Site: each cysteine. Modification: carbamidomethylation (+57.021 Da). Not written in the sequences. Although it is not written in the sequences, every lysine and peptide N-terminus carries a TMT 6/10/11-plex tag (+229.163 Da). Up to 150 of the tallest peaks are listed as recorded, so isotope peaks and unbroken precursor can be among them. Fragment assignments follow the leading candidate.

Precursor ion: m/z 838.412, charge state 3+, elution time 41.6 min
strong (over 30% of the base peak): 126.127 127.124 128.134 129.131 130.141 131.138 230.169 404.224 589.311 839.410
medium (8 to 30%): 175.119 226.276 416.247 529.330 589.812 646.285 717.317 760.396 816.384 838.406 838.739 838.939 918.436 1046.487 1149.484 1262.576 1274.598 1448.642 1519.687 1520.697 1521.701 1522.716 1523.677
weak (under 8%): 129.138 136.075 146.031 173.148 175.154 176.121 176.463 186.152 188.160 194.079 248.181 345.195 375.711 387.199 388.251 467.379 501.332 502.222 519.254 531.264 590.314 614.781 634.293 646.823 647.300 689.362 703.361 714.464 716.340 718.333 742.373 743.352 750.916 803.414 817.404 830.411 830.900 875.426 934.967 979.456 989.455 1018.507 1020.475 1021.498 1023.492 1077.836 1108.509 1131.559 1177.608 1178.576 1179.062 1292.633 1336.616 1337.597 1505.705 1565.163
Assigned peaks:
* 126.127 = reporter ion
* 127.124 = reporter ion
* 128.134 = reporter ion
* 129.131 = reporter ion
* 129.138 = reporter ion
* 130.141 = reporter ion
* 131.138 = reporter ion
* 136.075 = imm(Y)
* 175.119 = y(1)
* 176.121 = y(1) iso1
* 230.169 = cleaved tag
* 345.195 = b(1)
* 531.264 = b(3)
* 589.311 = y(8)++
* 589.812 = y(8)++ iso1
* 590.314 = y(8)++ iso2
* 634.293 = y(5)
* 646.285 = b(4)
* 646.823 = y(9)++
* 703.361 = y(10)++
* 717.317 = b(5)
* 816.384 = b(6)
* 838.406 = p+++
* 838.739 = p+++ iso1
* 979.456 = b(7)
* 1108.509 = b(8)
* 1177.608 = y(8)
* 1292.633 = y(9)
* 1336.616 = b(10)
ID: DADDAVYELN[Deamidated]GKELCGER 99%
Molecular formula: C100[13C]8H171N25[15N]2O39S; Matched intensity: 47%; Bond coverage: 11 of 17; From protein: Serine/arginine-rich splicing factor 6 (SRSF6, Q13247); Protein positions: 47-64; Protein's organism: Homo sapiens

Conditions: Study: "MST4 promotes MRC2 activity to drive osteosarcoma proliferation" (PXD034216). The sample originates from Homo sapiens. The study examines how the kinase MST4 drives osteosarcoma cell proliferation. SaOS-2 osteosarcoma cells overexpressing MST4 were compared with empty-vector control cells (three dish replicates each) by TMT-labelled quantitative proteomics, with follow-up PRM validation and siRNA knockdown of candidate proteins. Experimental condition: strain: SaOS-2; material: osteosarcoma cells; tmt mix: MST4 overexpression and empty vector control, three replicates each. The peptides come from proteins digested with trypsin. Recorded with HCD fragmentation (instrument: Orbitrap Fusion).